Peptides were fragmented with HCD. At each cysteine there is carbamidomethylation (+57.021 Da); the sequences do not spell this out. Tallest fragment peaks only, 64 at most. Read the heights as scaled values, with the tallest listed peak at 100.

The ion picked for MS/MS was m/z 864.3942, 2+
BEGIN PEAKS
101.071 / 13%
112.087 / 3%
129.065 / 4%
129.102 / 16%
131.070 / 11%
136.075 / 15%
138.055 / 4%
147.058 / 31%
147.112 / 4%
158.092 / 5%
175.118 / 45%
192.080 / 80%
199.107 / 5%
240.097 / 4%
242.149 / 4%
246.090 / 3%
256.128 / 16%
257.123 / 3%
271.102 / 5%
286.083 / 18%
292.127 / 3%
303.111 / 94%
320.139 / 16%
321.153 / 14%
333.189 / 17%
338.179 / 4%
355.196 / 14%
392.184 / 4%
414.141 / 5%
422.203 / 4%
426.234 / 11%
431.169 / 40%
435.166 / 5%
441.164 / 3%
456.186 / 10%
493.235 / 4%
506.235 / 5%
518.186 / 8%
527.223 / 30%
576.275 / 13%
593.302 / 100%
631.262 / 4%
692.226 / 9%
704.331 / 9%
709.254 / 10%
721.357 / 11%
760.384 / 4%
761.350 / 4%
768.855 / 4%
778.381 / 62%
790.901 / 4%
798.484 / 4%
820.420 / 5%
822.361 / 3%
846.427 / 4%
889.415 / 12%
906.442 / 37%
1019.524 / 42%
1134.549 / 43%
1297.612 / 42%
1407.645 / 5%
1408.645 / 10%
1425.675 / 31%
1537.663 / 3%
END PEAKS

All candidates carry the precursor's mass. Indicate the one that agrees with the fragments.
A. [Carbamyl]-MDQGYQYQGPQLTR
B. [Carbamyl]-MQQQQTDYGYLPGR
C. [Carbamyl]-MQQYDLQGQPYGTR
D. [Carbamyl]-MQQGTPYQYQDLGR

Choice C ([Carbamyl]-MQQYDLQGQPYGTR).

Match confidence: 99%
Labelled peaks: 101.07 imm. Q; 112.09 imm. R-17; 136.08 imm. Y; 147.06 a1; 158.09 y1-17; 175.12 y1; 242.15 internal LQ; 257.12 internal QQ; 286.08 b2-17; 292.13 internal QY; 303.11 b2; 333.19 y3; 414.14 b3-17; 431.17 b3; 576.28 y5-17; 593.30 y5; 692.23 b5-17; 704.33 y6-17; 709.25 b5; 721.36 y6; 761.35 y7-17; 768.86 y13-17^2; 778.38 y7; 889.42 y8-17; 906.44 y8; 1019.52 y9; 1134.55 y10; 1297.61 y11; 1408.65 y12-17; 1425.68 y12